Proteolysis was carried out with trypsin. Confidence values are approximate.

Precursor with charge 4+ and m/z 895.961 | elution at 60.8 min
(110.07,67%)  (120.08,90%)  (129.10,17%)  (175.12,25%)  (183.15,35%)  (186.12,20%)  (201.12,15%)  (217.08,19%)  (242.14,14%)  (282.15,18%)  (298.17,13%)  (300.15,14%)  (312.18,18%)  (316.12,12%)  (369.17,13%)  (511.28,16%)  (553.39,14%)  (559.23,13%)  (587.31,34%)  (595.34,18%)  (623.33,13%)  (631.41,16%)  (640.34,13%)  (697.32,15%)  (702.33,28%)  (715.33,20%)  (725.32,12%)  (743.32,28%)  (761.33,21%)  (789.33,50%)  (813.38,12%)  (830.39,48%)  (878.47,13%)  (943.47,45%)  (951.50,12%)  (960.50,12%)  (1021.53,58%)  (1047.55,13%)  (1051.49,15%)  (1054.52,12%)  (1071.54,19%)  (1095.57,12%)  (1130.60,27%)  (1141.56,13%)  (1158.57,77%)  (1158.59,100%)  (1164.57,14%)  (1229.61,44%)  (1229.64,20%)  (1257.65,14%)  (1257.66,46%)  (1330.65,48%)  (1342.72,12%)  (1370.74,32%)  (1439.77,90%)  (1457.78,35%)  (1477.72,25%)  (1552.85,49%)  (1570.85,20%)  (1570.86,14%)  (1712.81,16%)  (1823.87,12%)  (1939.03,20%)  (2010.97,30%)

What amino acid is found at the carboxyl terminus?
Arginine (R)

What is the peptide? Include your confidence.
1) PLSLSHGSIEHVLSIPTTSFFTASQLQDQFHR (probable)
2) LPSLSHGSIEHVLSIPTTSFFTASQLQDQFHR (unlikely)

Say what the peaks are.
110.07 immonium H
120.08 immonium F
175.12 y1
183.15 a2
282.15 internal PTT-H2O
300.15 internal PTT
312.18 y2
587.31 y4
702.33 y5
830.39 y6
943.47 y7
960.50 b27+++
1021.53 b10
1054.52 y8-NH3
1071.54 y8
1130.60 a11
1158.57 y9
1158.59 b11
1229.61 y10
1257.66 b12
1330.65 y11
1370.74 b13
1439.77 b14-H2O
1457.78 b14
1477.72 y12
1552.85 b15-H2O
1570.86 b15
1939.03 b19-H2O
2010.97 y17

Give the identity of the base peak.
Identity of m/z 1158.59: b11 - the first 11 residues (PLSLSHGSIEH), charge 1+.

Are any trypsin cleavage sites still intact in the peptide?
Missed cleavages: none.